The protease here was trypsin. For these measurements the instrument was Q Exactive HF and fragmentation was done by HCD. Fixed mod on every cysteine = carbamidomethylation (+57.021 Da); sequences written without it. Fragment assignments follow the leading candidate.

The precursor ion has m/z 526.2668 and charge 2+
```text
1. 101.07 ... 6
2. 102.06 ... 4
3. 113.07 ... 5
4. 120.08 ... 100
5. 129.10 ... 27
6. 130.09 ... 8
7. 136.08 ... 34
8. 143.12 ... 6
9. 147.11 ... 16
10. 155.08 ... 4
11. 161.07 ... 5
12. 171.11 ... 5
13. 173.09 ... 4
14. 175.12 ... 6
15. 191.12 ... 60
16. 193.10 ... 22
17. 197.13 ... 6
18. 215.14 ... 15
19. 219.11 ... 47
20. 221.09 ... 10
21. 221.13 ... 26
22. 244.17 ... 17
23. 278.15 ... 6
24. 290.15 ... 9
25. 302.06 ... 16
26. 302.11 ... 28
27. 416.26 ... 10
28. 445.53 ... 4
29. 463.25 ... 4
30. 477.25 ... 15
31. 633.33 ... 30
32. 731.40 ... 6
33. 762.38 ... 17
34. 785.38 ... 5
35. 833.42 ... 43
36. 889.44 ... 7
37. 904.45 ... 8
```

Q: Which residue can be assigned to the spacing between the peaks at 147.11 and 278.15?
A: The observed gap, 131.04, agrees with the residue mass of methionine (M), 131.04.

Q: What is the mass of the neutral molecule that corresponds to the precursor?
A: 1050.519 Da; that is (m/z − 1.00728) times 2.

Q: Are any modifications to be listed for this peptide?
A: No, there is none to report.

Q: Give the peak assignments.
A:
147.11,y1
278.15,y2
477.25,y4
633.33,y6
762.38,y7
833.42,y8
904.45,y9
219.11,b2
290.15,b3
129.10,y1-H2O
130.09,y1-NH3
191.12,a2
143.12,int. VA-CO
171.11,int. VA
101.07,Imm-Q
102.06,Imm-E
120.08,Imm-F

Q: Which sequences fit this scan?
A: FAAEGVAQMK (0.99)

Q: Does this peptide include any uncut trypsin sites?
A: No, none.

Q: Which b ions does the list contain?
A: b2 and b3.

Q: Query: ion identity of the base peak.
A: The peak at m/z 120.08 comes from Imm-F, that is, the immonium ion of phenylalanine.

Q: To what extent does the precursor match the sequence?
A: Calc. m/z 526.2657, error +2.1 ppm.